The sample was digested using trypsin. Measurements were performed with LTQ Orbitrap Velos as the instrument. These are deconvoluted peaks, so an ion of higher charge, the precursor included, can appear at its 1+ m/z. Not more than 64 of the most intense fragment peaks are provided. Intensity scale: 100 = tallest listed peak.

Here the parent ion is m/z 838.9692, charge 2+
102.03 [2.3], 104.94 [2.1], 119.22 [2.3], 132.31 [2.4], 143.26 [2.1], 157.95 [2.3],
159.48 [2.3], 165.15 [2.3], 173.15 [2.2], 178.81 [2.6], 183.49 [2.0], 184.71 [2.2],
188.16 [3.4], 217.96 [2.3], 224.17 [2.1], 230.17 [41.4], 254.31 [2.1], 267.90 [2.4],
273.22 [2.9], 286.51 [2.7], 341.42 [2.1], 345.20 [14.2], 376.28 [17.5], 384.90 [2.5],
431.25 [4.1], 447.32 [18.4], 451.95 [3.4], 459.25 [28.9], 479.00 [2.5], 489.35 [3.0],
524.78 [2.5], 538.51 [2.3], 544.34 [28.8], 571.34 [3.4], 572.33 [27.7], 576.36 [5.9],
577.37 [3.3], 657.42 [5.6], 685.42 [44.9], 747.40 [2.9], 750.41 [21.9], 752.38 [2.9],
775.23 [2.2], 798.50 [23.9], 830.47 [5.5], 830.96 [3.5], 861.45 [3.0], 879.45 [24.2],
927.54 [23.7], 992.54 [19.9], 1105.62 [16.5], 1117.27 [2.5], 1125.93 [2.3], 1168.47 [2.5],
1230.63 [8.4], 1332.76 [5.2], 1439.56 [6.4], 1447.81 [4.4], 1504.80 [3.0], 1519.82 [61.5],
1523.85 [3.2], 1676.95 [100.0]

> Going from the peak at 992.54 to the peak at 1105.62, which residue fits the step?
With a residue mass of 113.08, leucine or isoleucine (L/I) matches the gap of 113.08.

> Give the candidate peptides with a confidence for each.
(+229.16)-DNILIEC(+71.04)EAK(+229.16) [very strong, 99%]

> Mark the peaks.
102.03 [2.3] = unknown, 104.94 [2.1] = unknown, 119.22 [2.3] = unknown, 132.31 [2.4] = unknown, 143.26 [2.1] = unknown, 157.95 [2.3] = unknown,
159.48 [2.3] = unknown, 165.15 [2.3] = unknown, 173.15 [2.2] = unknown, 178.81 [2.6] = unknown, 183.49 [2.0] = unknown, 184.71 [2.2] = unknown,
188.16 [3.4] = unknown, 217.96 [2.3] = unknown, 224.17 [2.1] = unknown, 230.17 [41.4] = whole tag, 254.31 [2.1] = unknown, 267.90 [2.4] = unknown,
273.22 [2.9] = unknown, 286.51 [2.7] = unknown, 341.42 [2.1] = unknown, 345.20 [14.2] = b1, 376.28 [17.5] = y1, 384.90 [2.5] = unknown,
431.25 [4.1] = a2, 447.32 [18.4] = y2, 451.95 [3.4] = unknown, 459.25 [28.9] = b2, 479.00 [2.5] = unknown, 489.35 [3.0] = unknown,
524.78 [2.5] = unknown, 538.51 [2.3] = unknown, 544.34 [28.8] = a3, 571.34 [3.4] = unknown, 572.33 [27.7] = b3, 576.36 [5.9] = y3,
577.37 [3.3] = unknown, 657.42 [5.6] = a4, 685.42 [44.9] = b4, 747.40 [2.9] = unknown, 750.41 [21.9] = y4, 752.38 [2.9] = unknown,
775.23 [2.2] = unknown, 798.50 [23.9] = b5, 830.47 [5.5] = parent-NH3++, 830.96 [3.5] = unknown, 861.45 [3.0] = unknown, 879.45 [24.2] = y5,
927.54 [23.7] = b6, 992.54 [19.9] = y6, 1105.62 [16.5] = y7, 1117.27 [2.5] = unknown, 1125.93 [2.3] = unknown, 1168.47 [2.5] = unknown,
1230.63 [8.4] = b8, 1332.76 [5.2] = y9, 1439.56 [6.4] = unknown, 1447.81 [4.4] = unknown, 1504.80 [3.0] = unknown, 1519.82 [61.5] = unknown,
1523.85 [3.2] = unknown, 1676.95 [100.0] = parent

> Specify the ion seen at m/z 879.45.
The peak at m/z 879.45 is y5: the last 5 residues (ECEAK), charge 1+.

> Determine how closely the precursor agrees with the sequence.
Theoretical m/z = 838.9683, thus error = +1.1 ppm.